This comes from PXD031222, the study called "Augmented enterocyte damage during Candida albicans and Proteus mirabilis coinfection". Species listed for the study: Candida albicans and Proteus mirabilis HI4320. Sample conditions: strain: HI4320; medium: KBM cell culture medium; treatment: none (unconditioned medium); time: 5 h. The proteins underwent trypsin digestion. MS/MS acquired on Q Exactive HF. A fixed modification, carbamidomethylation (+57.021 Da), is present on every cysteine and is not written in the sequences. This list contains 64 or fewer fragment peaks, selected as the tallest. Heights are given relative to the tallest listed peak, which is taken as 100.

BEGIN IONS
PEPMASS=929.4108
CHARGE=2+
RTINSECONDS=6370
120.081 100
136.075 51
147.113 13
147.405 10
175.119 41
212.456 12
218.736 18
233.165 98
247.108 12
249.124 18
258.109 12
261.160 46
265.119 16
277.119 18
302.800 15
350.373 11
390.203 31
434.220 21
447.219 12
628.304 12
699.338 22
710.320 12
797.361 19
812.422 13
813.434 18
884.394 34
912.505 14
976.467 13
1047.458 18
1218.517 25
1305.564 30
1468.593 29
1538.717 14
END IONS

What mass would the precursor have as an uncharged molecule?
The value is 1856.807 Da, the product of (m/z − 1.00728) and 2.

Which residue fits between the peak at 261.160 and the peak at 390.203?
The two peaks differ by 129.043; this matches glutamate (E), residue mass 129.043.

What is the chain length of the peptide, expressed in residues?
The peptide has 15 residues.

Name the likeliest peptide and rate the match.
1) IFEYSGNYSSFEMQR (very strong, 99%)

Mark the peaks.
immonium F 120.081; immonium Y 136.075; y1 175.119; a2 233.165; internal-FE-CO 249.124; b2 261.160; internal-FE 277.119; b3 390.203; y3 434.220; y6 797.361; y7 884.394; y8 1047.458; y10 1218.517; y11 1305.564

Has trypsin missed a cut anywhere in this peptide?
The peptide contains none.